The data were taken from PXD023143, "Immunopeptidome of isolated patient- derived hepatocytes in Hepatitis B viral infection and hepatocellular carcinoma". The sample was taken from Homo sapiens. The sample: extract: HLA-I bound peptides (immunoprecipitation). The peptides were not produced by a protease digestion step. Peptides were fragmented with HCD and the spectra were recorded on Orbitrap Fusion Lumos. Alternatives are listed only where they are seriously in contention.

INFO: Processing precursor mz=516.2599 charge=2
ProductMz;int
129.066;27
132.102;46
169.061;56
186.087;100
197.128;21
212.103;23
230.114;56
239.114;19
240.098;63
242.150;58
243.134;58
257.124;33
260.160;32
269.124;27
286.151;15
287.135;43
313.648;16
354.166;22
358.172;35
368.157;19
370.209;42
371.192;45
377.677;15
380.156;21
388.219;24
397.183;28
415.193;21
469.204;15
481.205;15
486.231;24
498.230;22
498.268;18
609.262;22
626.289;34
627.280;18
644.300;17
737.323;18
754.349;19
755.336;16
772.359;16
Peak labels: 132.102 y1, 260.160 y2, 388.219 y3, 186.087 b2, 287.135 b3, 415.193 b4, 644.300 b6, 772.359 b7, 242.150 y2-H2O, 243.134 y2-NH3, 370.209 y3-H2O, 371.192 y3-NH3, 498.268 y4-H2O, 169.061 b2-NH3, 269.124 b3-H2O, 397.183 b4-H2O, 498.230 b5-H2O, 626.289 b6-H2O, 627.280 b6-NH3, 754.349 b7-H2O, 755.336 b7-NH3, 212.103 internal-QT-H2O, 230.114 internal-QT, 257.124 internal-QQ, 358.172 internal-QTQ, 486.231 internal-QTQQ
Interpretation: GQTQTQQQI
Certainty: secure, 99%
Calculated monoisotopic mass: 1030.5043 Da | Share of listed intensity explained: 75% | Cleavages seen: 6 of 8 | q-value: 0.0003 | Source protein: Nuclear transcription factor Y subunit alpha (NFYA, P23511) | Organism: Homo sapiens | Order not fixed by the main ion series: G1-Q2, T5-Q6